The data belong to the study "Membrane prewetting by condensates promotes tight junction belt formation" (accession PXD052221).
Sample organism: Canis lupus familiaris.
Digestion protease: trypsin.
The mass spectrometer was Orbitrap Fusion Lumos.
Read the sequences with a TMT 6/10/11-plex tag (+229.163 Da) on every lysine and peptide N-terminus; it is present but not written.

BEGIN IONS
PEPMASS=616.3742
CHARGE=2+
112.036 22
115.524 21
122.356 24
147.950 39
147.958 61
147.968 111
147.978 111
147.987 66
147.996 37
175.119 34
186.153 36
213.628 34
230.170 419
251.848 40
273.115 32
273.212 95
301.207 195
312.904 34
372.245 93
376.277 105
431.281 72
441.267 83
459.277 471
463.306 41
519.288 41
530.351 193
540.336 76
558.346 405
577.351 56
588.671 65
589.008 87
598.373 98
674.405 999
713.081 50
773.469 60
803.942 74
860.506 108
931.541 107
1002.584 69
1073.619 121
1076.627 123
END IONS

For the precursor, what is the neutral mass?
Using (m/z − 1.00728) × 2, the mass is 1230.734 Da.

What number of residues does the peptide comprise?
The peptide has 9 residues.

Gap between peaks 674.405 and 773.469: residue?
Here the gap is 99.064, a match for valine (V) with its residue mass of 99.068.

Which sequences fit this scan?
AASVPGGSK, 99%

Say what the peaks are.
230.170 is tag ion, 273.212 is a1, 301.207 is b1, 372.245 is b2, 376.277 is y1, 431.281 is a3, 441.267 is b3-H2O, 459.277 is b3, 463.306 is y2, 530.351 is a4, 540.336 is b4-H2O, 558.346 is b4, 577.351 is y4, 674.405 is y5, 773.469 is y6, 860.506 is y7, 931.541 is y8

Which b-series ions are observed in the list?
b1, b2, b3 and b4.